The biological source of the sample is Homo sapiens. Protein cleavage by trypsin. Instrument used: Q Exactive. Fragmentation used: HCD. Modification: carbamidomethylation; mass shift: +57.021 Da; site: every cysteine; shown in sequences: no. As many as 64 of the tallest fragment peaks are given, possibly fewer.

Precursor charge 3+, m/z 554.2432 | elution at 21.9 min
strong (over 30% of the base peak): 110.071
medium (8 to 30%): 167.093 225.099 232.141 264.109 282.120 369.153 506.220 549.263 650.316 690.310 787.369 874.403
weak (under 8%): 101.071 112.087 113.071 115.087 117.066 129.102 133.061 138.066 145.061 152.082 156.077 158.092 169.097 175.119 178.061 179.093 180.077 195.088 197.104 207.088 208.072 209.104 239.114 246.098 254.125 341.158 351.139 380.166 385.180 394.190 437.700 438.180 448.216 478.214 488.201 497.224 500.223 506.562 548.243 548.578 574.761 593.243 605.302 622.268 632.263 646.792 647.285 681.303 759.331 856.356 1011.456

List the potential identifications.
* SGHSGSHHSHTTSQ[+0.9840]GR - confident, 98%

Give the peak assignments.
y1 = 175.12; y2 = 232.14; y4 = 448.22; y5 = 549.26; y6 = 650.32; y7 = 787.37; y7²⁺ = 394.19; y8 = 874.40; y8²⁺ = 437.70; y9 = 1011.46; y10²⁺ = 574.76; y12²⁺ = 646.79; y13²⁺ = 690.31; b2 = 145.06; b3 = 282.12; b4 = 369.15; y1-NH3 = 158.09; y7-H2O²⁺ = 385.18; y9-H2O²⁺ = 497.22; y13-H2O²⁺ = 681.30; b3-H2O = 264.11; b4-H2O = 351.14; a2 = 117.07; a3 = 254.13; a4 = 341.16; p-H2O³⁺ = 548.24; internal GH-CO = 167.09; internal GH = 195.09; internal HS-CO = 197.10; internal HS-H2O = 207.09; internal HS = 225.10; internal HT = 239.11; Imm-H = 110.07; Imm-R-NH3 = 112.09; p-H2O³⁺ iso1 = 548.58

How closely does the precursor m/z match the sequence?
The error is -1.2 ppm relative to the theoretical m/z of 554.2439.

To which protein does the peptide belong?
Filaggrin (FLG, P20930), residues 539 to 554.

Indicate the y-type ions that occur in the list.
y1, y2, y4, y5, y6, y7, y8, y9, y10, y12 and y13.